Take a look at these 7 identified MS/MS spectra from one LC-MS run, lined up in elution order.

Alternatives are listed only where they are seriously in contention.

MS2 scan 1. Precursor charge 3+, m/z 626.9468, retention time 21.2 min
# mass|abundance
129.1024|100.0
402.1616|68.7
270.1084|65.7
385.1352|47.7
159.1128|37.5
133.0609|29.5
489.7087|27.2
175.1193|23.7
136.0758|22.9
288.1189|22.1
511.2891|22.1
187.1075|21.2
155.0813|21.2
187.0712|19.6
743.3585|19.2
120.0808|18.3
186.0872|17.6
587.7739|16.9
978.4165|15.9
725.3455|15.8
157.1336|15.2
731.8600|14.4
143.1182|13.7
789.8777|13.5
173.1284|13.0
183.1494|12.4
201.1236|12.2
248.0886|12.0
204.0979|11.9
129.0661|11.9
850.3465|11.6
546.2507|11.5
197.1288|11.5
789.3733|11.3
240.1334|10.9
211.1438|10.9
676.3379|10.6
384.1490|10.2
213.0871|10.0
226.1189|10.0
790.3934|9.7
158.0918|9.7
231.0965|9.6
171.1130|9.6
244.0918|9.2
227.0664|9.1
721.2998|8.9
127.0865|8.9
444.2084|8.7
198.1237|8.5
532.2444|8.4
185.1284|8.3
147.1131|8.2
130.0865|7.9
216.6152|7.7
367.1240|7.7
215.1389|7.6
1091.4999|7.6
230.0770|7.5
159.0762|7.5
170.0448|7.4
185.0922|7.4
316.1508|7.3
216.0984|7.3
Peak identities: y(1) at 133.0609, y(2) at 248.0886, y(4) at 402.1616, b(2) at 187.1075, b(3) at 316.1508, b(7) at 850.3465, b(8) at 978.4165, b(8) 2+ at 489.7087, b(9) at 1091.4999, b(9) 2+ at 546.2507, y(2)-H2O at 230.0770, y(4)-H2O at 384.1490, y(4)-NH3 at 385.1352, b(10)-H2O 2+ at 587.7739, a(2) at 159.1128, int PGD at 270.1084, int TEG at 288.1189
Putative IDs:
1) SVEMHHEQLTEGVPGDN 0.99
Molecular formula: C77H119N23O30S
Calculated monoisotopic mass: 1877.8214 Da
Intensity explained: 39%
Bonds covered: 8 of 16
Observed mass: 1877.819 Da

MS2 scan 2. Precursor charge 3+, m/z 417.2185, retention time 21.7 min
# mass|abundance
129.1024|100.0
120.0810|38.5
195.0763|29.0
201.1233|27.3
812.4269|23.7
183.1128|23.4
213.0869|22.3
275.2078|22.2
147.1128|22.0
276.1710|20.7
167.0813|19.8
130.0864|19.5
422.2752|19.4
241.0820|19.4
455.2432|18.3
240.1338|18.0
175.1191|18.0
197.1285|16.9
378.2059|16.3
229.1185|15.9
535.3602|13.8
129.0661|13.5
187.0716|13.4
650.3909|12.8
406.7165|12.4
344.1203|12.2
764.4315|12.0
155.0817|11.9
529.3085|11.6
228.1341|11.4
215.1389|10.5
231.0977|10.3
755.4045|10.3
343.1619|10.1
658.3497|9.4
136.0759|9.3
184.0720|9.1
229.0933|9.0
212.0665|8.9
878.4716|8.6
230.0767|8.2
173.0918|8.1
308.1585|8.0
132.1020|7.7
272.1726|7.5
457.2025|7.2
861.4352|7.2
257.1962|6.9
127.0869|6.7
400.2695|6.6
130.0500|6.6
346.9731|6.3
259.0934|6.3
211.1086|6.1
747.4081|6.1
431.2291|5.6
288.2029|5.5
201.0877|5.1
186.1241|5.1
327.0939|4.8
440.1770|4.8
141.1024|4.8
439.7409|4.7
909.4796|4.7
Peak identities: y(1) at 147.1128, y(2) at 275.2078, y(3) at 422.2752, y(4) at 535.3602, y(5) at 650.3909, y(6) at 764.4315, y(7) at 878.4716, y(7) 2+ at 439.7409, b(2) at 259.0934, y(1)-H2O at 129.1024, y(1)-NH3 at 130.0864, y(2)-H2O at 257.1962, y(6)-NH3 at 747.4081, y(7)-NH3 2+ at 431.2291, b(2)-H2O at 241.0820, a(2) at 231.0977, int NDL at 343.1619, int NND at 344.1203, int LNND at 457.2025, immonium F at 120.0810
Putative IDs:
1) EELNNDLFKK 0.99
Molecular formula: C55H88N14O19
Calculated monoisotopic mass: 1248.6350 Da
Intensity explained: 41%
Bonds covered: 8 of 9
Observed mass: 1248.634 Da

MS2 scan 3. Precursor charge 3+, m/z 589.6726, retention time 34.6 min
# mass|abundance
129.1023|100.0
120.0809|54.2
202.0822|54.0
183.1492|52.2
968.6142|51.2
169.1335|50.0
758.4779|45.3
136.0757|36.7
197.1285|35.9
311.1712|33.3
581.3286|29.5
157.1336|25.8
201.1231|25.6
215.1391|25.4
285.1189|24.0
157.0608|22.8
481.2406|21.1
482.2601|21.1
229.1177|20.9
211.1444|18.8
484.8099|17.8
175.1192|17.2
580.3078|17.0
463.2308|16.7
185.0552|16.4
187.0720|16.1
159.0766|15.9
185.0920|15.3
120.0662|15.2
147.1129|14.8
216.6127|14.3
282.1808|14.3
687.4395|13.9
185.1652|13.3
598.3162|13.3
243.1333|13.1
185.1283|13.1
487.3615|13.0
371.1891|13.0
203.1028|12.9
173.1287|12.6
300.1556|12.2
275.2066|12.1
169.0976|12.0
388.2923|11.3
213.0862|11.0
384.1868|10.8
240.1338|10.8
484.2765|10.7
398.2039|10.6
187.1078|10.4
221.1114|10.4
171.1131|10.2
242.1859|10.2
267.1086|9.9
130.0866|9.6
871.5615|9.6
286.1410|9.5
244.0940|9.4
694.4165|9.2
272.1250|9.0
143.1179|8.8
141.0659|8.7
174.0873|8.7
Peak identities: y(1) at 147.1129, y(2) at 275.2066, y(3) at 388.2923, y(4) at 487.3615, y(6) at 687.4395, y(7) at 758.4779, y(8) at 871.5615, y(9) at 968.6142, y(9) 2+ at 484.8099, b(2) at 202.0822, b(4) at 398.2039, y(1)-H2O at 129.1023, y(1)-NH3 at 130.0866, b(2)-NH3 at 185.0552, a(2) at 174.0873, int AAE at 272.1250, int PIA at 282.1808, int AEV at 300.1556, int NPV at 311.1712, int PIAAE at 482.2601, int PIAAEV at 581.3286, int PVNSTV at 598.3162
Putative IDs:
1) SNPVNSTVPIAAEVLKK 0.99
Molecular formula: C78H135N21O25
Calculated monoisotopic mass: 1765.9938 Da
Intensity explained: 40%
Bonds covered: 10 of 16
Observed mass: 1765.996 Da

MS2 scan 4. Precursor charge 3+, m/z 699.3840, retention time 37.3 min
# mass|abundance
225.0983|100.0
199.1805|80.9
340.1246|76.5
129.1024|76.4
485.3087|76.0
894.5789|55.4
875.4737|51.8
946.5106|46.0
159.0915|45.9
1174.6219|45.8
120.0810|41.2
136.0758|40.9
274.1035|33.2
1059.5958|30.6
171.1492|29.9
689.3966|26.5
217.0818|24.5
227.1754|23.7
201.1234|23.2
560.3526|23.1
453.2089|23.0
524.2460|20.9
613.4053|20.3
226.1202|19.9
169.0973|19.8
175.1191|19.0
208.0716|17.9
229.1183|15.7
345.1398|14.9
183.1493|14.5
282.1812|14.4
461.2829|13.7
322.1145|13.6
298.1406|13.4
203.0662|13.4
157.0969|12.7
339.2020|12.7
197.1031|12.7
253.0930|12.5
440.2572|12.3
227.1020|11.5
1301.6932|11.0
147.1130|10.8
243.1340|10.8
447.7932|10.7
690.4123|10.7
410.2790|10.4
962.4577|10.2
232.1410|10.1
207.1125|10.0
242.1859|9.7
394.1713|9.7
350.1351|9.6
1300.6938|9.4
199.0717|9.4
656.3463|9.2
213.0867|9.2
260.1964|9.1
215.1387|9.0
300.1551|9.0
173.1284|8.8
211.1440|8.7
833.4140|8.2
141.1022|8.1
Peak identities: y(1) at 147.1130, y(2) at 260.1964, y(4) at 485.3087, y(5) at 613.4053, y(8) at 894.5789, y(8) 2+ at 447.7932, b(2) at 227.1754, y(1)-H2O at 129.1024, y(2)-H2O at 242.1859, a(2) at 199.1805, int SDA at 274.1035, int PAI at 282.1812, int PQL at 339.2020, int QSE at 345.1398, int PAIK at 410.2790, immonium W at 159.0915
Putative IDs:
1) LLSDAAQSETWPAIKPQLK 0.90
Molecular formula: C95H154N24O29
Calculated monoisotopic mass: 2095.1314 Da
Intensity explained: 34%
Bonds covered: 6 of 18
From protein: Ketol-acid reductoisomerase, mitochondrial (AA0117_g5311, A0A177DJC9)
Location: 150-168
Observed mass: 2095.130 Da

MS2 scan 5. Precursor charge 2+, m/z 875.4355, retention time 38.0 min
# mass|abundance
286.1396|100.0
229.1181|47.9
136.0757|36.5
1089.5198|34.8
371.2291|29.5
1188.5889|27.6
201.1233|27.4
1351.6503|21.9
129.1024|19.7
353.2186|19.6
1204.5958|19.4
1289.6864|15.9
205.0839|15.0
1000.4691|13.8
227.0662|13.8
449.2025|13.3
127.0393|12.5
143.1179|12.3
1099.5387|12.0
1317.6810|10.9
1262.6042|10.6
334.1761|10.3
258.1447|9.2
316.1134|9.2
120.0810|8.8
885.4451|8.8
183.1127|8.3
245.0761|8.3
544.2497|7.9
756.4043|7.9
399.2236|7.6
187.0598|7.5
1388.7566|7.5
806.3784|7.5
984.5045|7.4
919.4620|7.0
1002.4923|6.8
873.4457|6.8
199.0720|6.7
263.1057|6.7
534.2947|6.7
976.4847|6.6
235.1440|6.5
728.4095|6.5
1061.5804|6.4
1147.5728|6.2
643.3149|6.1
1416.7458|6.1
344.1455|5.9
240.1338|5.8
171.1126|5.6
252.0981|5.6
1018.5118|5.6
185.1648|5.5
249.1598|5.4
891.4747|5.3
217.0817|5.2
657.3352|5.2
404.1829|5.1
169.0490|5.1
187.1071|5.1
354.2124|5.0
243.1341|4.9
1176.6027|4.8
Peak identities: y(2) at 205.0839, y(8) at 873.4457, y(9) at 1002.4923, y(10) at 1089.5198, y(11) at 1188.5889, y(12) at 1351.6503, b(2) at 229.1181, b(3) at 286.1396, b(4) at 399.2236, b(11) at 1204.5958, b(12) at 1317.6810, b(13) at 1416.7458, y(3)-H2O at 316.1134, a(2) at 201.1233, a(3) at 258.1447, a(4) at 371.2291, a(11) at 1176.6027, a(12) at 1289.6864, a(13) at 1388.7566, int GL-CO at 143.1179, int GL at 171.1126, int VS at 187.1071, int SE-H2O at 199.0720, int SE at 217.0817, int ED-H2O at 227.0662, int ED at 245.0761, int GLY at 334.1761, int VED at 344.1455, int DGLY at 449.2025, immonium Y at 136.0757
Putative IDs:
1) LDGLYVSERGNIVEDA 0.99
Molecular formula: C75H120N20O28
Calculated monoisotopic mass: 1748.8581 Da
Intensity explained: 66%
Bonds covered: 11 of 15
From protein: Ribosomal protein L6 (AA0117_g6418, A0A177DJV1)
Location: 178-193
Observed mass: 1748.856 Da

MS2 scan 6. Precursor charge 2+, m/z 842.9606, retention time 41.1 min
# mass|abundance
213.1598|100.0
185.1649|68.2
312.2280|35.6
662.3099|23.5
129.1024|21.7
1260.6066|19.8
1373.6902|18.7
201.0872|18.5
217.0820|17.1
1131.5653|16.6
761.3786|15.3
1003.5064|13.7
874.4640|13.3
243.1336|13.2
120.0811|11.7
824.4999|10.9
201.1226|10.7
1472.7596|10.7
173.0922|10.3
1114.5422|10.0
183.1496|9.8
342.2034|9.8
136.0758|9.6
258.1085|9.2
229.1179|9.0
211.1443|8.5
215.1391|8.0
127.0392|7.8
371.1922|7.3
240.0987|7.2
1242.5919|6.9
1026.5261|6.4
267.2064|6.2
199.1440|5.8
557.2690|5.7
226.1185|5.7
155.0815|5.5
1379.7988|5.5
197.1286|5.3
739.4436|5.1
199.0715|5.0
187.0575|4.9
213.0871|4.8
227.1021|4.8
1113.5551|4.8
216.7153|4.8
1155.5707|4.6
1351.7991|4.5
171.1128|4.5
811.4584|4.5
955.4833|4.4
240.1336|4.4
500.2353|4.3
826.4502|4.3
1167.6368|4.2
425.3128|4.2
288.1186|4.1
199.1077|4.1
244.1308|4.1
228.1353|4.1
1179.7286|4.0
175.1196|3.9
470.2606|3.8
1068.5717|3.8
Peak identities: y(6) at 662.3099, y(7) at 761.3786, y(8) at 874.4640, y(9) at 1003.5064, y(10) at 1131.5653, y(11) at 1260.6066, y(12) at 1373.6902, y(13) at 1472.7596, b(2) at 213.1598, b(3) at 312.2280, b(4) at 425.3128, b(7) at 811.4584, b(12) at 1379.7988, y(2)-H2O at 217.0820, y(3)-H2O at 288.1186, y(10)-H2O at 1113.5551, y(10)-NH3 at 1114.5422, y(11)-H2O at 1242.5919, a(2) at 185.1649, a(12) at 1351.7991, int AE-CO at 173.0922, int VV at 199.1440, int AE at 201.0872, int LE-CO at 215.1391, int EQ-H2O at 240.0987, int LE at 243.1336, int EQ at 258.1085, int VLE at 342.2034, int LEQ at 371.1922, int VLEQ at 470.2606, int LEQE at 500.2353
Putative IDs:
1) IVVLEQELVRAEAES 0.99
Molecular formula: C73H125N19O26
Calculated monoisotopic mass: 1683.9043 Da
Intensity explained: 70%
Bonds covered: 9 of 14
Observed mass: 1683.907 Da

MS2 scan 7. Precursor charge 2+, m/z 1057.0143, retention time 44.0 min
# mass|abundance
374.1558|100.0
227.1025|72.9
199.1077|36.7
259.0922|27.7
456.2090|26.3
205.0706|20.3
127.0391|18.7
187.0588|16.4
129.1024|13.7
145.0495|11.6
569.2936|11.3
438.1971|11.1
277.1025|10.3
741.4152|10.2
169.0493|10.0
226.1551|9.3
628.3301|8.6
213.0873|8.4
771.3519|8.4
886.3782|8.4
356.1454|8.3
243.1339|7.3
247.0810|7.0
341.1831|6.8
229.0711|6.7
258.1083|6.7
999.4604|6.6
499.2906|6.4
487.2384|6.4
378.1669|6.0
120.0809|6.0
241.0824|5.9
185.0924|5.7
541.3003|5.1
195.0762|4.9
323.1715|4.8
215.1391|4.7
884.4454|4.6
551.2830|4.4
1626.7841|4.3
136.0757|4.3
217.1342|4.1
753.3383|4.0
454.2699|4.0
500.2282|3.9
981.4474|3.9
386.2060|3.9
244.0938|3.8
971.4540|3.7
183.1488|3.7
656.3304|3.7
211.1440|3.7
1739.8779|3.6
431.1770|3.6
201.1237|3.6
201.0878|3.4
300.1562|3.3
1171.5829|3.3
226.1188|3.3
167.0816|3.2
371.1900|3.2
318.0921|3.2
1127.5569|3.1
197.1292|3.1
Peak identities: y(2) at 277.1025, y(3) at 374.1558, y(4) at 487.2384, b(2) at 213.0873, b(3) at 341.1831, b(4) at 456.2090, b(5) at 569.2936, b(6) at 656.3304, b(7) at 771.3519, b(8) at 886.3782, b(9) at 999.4604, b(10) at 1127.5569, b(15) at 1626.7841, b(16) at 1739.8779, y(2)-H2O at 259.0922, y(3)-H2O at 356.1454, b(2)-H2O at 195.0762, b(3)-H2O at 323.1715, b(4)-H2O at 438.1971, b(5)-H2O at 551.2830, b(7)-H2O at 753.3383, b(9)-H2O at 981.4474, a(2) at 185.0924, a(5) at 541.3003, a(6) at 628.3301, int IP-CO at 183.1488, int PE-CO at 199.1077, int IS at 201.1237, int IP at 211.1440, int EI-CO at 215.1391, int PK at 226.1551, int PE at 227.1025, int EI at 243.1339, int AGE at 258.1083, int GEI at 300.1562, int SDD at 318.0921, int AGEI at 371.1900, int KAGE at 386.2060, int DISD at 431.1770
Putative IDs:
1) (fo)-SPKDISDDIKAGEIEIPEE 0.90
Molecular formula: C90H145N21O37
Calculated monoisotopic mass: 2112.0110 Da
Intensity explained: 72%
Bonds covered: 12 of 18
From protein: 60S ribosomal protein L12 (AA0117_g1226, A0A177DYG5)
Location: 147-165
Observed mass: 2112.014 Da

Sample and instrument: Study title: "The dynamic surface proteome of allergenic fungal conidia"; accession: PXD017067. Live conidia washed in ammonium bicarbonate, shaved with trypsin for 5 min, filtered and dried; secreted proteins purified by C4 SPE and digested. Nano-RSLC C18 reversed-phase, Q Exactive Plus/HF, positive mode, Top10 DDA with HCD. Recorded for this sample: organism: Alternaria alternata; material: resting conidia. The protease here was trypsin.